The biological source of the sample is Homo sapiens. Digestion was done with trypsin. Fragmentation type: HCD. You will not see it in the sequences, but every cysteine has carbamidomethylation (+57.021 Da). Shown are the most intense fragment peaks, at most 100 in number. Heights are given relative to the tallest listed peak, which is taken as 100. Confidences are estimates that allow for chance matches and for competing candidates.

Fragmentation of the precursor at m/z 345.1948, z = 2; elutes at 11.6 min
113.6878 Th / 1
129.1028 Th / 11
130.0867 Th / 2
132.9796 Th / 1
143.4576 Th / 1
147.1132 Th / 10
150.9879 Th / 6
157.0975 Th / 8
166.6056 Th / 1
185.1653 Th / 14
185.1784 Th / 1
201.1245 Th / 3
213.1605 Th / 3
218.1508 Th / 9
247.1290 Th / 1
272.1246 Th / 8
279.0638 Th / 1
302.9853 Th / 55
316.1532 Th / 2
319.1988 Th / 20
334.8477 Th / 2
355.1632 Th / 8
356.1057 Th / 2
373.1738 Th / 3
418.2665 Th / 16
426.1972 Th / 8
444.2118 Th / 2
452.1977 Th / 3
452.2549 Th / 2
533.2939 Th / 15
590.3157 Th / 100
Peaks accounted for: 147.11 is y1 +K, 218.15 is y2 +A, 319.20 is y3 +T, 418.27 is y4 +V, 533.29 is y5 +D, 590.32 is y6 +G, 157.10 is b2 +VG, 272.12 is b3 +D, 130.09 is y1-NH3, 201.12 is y2-NH3, 129.10 is a2, 316.15 is int DVT, 373.17 is int GDVT
First choice: VGDVTAK
How sure: 99%
PTMs: none; Molecular formula: C29H52N8O11; Error: -0.7 ppm; Intensity explained: 64%; Protein: Ectoderm-neural cortex protein 1 (ENC1, O14682); Protein positions: 521-527; Taxon: Homo sapiens; Order not fixed by the main ion series: none